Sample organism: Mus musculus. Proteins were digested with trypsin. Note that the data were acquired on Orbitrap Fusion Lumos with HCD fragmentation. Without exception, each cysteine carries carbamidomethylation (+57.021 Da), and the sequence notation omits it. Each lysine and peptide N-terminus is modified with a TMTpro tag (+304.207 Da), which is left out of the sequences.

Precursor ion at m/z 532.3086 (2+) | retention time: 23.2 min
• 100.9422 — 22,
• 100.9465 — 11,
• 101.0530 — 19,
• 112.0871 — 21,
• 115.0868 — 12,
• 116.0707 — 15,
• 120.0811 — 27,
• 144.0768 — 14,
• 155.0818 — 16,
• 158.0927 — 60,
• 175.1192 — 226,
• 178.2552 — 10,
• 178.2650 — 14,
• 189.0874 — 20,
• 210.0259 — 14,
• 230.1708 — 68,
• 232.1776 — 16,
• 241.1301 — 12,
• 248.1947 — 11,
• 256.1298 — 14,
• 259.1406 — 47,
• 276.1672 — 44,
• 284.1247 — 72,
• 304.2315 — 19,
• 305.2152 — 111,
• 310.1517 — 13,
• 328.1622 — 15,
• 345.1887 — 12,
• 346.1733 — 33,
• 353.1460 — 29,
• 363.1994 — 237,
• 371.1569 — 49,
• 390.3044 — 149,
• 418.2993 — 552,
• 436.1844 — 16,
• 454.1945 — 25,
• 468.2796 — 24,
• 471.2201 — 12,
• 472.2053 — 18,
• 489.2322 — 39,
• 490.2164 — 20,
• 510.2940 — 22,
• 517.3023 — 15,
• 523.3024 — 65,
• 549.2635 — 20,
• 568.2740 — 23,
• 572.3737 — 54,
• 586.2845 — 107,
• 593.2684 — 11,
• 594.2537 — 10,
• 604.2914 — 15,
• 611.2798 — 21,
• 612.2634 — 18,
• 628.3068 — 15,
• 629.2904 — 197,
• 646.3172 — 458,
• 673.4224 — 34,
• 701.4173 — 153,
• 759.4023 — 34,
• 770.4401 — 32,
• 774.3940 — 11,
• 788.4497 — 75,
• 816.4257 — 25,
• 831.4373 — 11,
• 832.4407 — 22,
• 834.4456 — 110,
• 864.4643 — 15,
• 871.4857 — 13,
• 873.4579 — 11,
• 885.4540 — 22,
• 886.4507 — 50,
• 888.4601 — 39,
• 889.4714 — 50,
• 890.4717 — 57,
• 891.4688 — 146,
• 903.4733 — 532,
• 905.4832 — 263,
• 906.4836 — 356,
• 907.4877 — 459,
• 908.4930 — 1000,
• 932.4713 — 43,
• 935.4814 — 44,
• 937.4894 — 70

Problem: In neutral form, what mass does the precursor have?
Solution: M = (m/z − 1.00728) × 2 = 1062.603 Da.

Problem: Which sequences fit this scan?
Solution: {"LPGESTR": "99%"}

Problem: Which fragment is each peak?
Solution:
175.1192,y1
276.1672,y2
363.1994,y3
549.2635,y5
646.3172,y6
418.2993,b1
572.3737,b3
701.4173,b4
788.4497,b5
158.0927,y1-NH3
259.1406,y2-NH3
345.1887,y3-H2O
346.1733,y3-NH3
628.3068,y6-H2O
629.2904,y6-NH3
770.4401,b5-H2O
871.4857,b6-H2O
390.3044,a1
673.4224,a4
523.3024,precursor-H2O^2
284.1247,internal PGE
371.1569,internal PGES
472.2053,internal PGEST
112.0871,imm. R-NH3
305.2152,tag ion

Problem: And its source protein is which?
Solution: Epimerase family protein SDR39U1 (Sdr39u1, Q5M8N4), residues 145 to 151.